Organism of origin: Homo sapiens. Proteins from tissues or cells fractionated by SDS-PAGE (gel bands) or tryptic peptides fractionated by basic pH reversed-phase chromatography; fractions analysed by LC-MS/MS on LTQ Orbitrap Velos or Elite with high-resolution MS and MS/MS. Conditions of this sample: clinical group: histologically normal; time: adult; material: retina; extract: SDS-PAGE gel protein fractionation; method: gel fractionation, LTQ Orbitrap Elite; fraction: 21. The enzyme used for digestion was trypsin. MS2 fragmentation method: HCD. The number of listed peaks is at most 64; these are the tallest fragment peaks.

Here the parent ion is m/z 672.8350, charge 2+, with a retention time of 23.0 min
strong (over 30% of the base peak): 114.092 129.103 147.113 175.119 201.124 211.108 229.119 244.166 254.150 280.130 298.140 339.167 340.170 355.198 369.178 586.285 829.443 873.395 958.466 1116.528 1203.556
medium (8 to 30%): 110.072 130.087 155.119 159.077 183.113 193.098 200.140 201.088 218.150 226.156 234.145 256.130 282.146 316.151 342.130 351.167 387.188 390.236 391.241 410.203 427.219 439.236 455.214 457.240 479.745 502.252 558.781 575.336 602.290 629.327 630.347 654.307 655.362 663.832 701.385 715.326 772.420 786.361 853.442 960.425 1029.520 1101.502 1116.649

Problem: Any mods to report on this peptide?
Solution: Yes, it has acetylation on the N-terminus.

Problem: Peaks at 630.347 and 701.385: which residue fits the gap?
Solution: Gap: 71.038 | Match: alanine (A) | Residue mass: 71.037

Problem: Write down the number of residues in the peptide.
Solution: 13 residues.

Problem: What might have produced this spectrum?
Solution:
  [Acetyl]-VSSAEGAAKEEPK (confidence 99%)

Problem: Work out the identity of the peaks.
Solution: {"a1": 114.092, "y1-H2O": 129.103, "y1-NH3": 130.087, "y1": 147.113, "internal SA": 159.077, "internal AK": 200.140, "internal AE": 201.088, "a2": 201.124, "b2-H2O": 211.108, "y2-H2O": 226.156, "b2": 229.119, "y2": 244.166, "b3-H2O": 298.140, "b3": 316.151, "y3-H2O": 355.198, "b4-H2O": 369.178, "b4": 387.188, "y9²⁺": 479.745, "y4": 502.252, "y11²⁺": 558.781, "y5": 630.347, "parent-H2O²⁺": 663.832, "y6": 701.385, "b8": 715.326, "y7": 772.420, "y8": 829.443, "y10": 1029.520, "b11": 1101.502}

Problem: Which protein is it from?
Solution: Non-histone chromosomal protein HMG-14 (HMGN1, P05114), residues 6 to 18.